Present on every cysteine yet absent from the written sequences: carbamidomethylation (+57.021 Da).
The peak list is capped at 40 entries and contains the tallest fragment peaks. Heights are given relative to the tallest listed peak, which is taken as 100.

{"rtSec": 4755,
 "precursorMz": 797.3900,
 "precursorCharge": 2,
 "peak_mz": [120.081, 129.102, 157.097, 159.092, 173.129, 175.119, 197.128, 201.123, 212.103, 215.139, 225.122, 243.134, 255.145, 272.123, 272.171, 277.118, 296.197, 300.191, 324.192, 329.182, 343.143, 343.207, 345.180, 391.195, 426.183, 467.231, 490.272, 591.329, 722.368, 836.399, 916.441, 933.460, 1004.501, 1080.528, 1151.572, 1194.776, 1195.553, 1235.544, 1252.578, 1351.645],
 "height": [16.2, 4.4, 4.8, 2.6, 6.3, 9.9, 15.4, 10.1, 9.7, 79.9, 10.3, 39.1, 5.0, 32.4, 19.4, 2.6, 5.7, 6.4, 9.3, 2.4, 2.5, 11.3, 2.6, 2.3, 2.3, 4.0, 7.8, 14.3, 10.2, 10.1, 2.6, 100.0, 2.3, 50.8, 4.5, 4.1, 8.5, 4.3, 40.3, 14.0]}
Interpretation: ELVGDFPNMTFAPR (0.99)
Error: -0.2 ppm
Matched intensity: 88%
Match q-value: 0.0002
Protein match: Tol-Pal system protein TolB (tolB, A0A1I7MZV6)
Residues: 248-261
Order not shown by the fragments: E1-L2
Fragment annotation: 175.119 [y1 +R], 272.171 [y2 +P], 343.207 [y3 +A], 490.272 [y4 +F], 591.329 [y5 +T], 722.368 [y6 +M], 836.399 [y7 +N], 933.460 [y8 +P], 467.231 [y8^2], 1080.528 [y9 +F], 1195.553 [y10 +D], 1252.578 [y11 +G], 1351.645 [y12 +V], 243.134 [b2 +EL], 255.145 [y2-NH3], 916.441 [y8-NH3], 1235.544 [y11-NH3], 225.122 [b2-H2O], 324.192 [b3-H2O], 215.139 [a2], 129.102 [internal-VG-CO], 157.097 [internal-VG], 212.103 [internal-PN], 272.123 [internal-VGD], 343.143 [internal-PNM], 120.081 [Imm-F]

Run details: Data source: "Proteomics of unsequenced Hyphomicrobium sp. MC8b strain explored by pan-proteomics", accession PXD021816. Organism of origin: Hyphomicrobium sp. MC8b. Recorded for this sample: strain: MC8b; material: cells; medium: mineral minimal medium; time: exponential phase; genome: PRJEB40967. Digestion enzyme: trypsin. MS/MS acquired on Q Exactive HF.